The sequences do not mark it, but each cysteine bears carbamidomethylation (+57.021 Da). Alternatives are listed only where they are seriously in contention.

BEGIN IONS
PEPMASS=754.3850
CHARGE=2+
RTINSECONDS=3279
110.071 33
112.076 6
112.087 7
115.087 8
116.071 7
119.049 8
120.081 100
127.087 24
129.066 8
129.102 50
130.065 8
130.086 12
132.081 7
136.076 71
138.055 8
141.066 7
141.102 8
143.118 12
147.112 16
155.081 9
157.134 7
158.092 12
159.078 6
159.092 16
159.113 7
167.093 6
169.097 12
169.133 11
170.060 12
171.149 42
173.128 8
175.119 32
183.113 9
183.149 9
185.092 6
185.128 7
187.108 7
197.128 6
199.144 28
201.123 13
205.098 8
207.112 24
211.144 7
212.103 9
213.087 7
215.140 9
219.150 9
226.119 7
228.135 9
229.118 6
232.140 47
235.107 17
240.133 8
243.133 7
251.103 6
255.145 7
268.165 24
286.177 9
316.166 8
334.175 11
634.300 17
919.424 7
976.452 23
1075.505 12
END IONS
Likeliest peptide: none found
Measured neutral mass: 1506.755 Da

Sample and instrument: Proteolysis was carried out with trypsin. Acquired with HCD fragmentation.